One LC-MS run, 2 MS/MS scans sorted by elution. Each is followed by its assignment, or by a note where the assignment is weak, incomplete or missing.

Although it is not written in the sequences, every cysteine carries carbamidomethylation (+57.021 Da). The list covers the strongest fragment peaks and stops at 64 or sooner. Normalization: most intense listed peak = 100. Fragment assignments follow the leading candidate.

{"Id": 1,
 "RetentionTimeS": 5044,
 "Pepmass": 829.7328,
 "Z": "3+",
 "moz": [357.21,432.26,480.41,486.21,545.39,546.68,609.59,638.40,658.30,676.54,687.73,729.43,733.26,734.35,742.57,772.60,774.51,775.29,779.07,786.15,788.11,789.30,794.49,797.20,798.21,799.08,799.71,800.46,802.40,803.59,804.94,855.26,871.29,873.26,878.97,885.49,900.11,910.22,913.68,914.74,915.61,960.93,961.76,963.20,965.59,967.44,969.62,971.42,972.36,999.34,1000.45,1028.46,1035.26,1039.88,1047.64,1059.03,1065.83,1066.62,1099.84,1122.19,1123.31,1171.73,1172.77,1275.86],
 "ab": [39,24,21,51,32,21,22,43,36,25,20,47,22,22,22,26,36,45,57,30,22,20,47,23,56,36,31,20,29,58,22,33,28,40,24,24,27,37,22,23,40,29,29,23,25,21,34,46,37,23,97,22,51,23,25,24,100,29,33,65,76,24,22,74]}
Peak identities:
432.26 y3 +QER
545.39 y4 +L
658.30 y5 +I
729.43 y6 +A
971.42 y8 +LQ[+0.9840]
486.21 y8^2
734.35 y12^2
798.21 y13^2 +E
855.26 y14^2 +L
1000.45 y16^2 +YQ
1065.83 y17^2 +M
357.21 b3 +NEL
779.07 b6 +MYQ
915.61 b15^2
1028.46 b17^2 +IL
Top hit: NELMYQLEQDHDLQ[+0.9840]AILQER (0.80); NELMYQLEQ[+0.9840]DHDLQAILQER (0.10)
The peaks do not settle the modification site.

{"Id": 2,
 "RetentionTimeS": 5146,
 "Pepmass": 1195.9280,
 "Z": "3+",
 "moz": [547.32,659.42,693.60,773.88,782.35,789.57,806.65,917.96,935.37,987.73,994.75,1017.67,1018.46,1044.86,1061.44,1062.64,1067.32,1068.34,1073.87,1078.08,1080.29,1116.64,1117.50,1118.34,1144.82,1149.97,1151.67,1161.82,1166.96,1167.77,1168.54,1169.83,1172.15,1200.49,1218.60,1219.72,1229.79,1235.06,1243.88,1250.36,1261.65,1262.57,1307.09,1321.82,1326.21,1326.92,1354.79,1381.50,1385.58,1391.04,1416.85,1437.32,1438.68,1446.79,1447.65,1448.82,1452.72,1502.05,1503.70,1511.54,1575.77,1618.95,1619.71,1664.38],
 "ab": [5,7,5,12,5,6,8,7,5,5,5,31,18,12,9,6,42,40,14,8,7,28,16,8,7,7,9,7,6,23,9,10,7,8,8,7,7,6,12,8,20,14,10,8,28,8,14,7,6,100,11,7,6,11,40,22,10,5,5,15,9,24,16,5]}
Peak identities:
659.42 y12^2
1416.85 y13 +V
1017.67 y19^2
1067.32 y20^2 +V
1167.77 y22^2 +TV
1218.60 y23^2 +T
1261.65 y24^2 +S
1326.21 y25^2 +E
1391.04 y26^2 +E
1511.54 y28^2 +QI
1575.77 y29^2 +Q
1618.95 y30^2 +S
935.37 b7
1151.67 b9 +ES
1452.72 b12 +TTV
547.32 b4-H2O
1447.65 y27^2 or b27-H2O^2
Top hit: YWSQQIEESTTVVTTQ[+0.9840]SAEVGAAETTLTELRR (0.30); something unlisted (0.70)

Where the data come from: Species: Homo sapiens. The sample: strain: 38HK (HPV38 E6/E7-transformed keratinocytes); material: nuclear protein extract; extract: tandem affinity purification (IgG then calmodulin). Proteins were subjected to digestion with trypsin. Instrument = LTQ Orbitrap Elite; fragmentation = CID. Fragment masses are of low resolution, good to about 0.5 m/z.